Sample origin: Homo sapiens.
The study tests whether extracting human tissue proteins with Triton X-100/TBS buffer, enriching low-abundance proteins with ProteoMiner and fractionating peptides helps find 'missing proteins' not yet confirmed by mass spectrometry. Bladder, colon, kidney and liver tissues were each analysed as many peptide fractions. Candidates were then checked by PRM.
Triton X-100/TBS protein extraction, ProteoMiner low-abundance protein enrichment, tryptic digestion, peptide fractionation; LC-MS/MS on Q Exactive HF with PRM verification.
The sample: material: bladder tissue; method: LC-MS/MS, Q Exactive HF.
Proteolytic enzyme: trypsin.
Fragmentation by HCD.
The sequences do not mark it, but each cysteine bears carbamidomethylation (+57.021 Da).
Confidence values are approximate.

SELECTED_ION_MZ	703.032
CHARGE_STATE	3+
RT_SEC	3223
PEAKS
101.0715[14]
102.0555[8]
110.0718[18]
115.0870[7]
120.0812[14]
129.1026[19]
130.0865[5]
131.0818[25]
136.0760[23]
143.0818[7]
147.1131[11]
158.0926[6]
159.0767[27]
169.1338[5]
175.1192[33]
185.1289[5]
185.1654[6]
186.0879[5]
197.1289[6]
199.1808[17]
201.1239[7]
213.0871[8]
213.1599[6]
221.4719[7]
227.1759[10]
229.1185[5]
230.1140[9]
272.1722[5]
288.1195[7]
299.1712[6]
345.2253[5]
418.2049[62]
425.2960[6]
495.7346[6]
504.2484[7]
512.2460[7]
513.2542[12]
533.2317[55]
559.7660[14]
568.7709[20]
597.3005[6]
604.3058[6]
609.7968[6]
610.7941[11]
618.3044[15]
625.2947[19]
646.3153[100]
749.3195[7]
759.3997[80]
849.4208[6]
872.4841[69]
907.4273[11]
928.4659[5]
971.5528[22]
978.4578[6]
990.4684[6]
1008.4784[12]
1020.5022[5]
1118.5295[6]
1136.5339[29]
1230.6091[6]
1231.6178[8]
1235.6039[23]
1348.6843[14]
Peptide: SAESLHPGQTQVLIIDGADR [very strong, 99%]
Mods: none
Chemical formula: C89H147N27O32
Theoretical neutral mass: 2106.0705 Da
Species: Homo sapiens
Precursor neutral mass: 2106.074 Da
Identified fragments:
mz,ion
101.0715,imm. Q
102.0555,imm. E
110.0718,imm. H
131.0818,a(2)+
158.0926,y(1)-NH3+
159.0767,b(2)+
175.1192,y(1)+
185.1654,internal VL-CO
186.0879,internal GQ
199.1808,internal LI-CO
201.1239,internal SL
213.1599,internal VL
227.1759,internal LI
229.1185,internal ID
230.1140,internal QT
288.1195,b(3)+
418.2049,y(4)+
495.7346,b(10)-H2O++
512.2460,internal PGQTQ
533.2317,y(5)+
559.7660,b(11)-H2O++
568.7709,b(11)++
597.3005,a(6)+
609.7968,b(12)-NH3++
618.3044,b(12)++
625.2947,b(6)+
646.3153,y(6)+
759.3997,y(7)+
872.4841,y(8)+
907.4273,b(9)+
971.5528,y(9)+
990.4684,b(10)-H2O+
1008.4784,b(10)+
1118.5295,b(11)-H2O+
1136.5339,b(11)+
1235.6039,b(12)+
1348.6843,b(13)+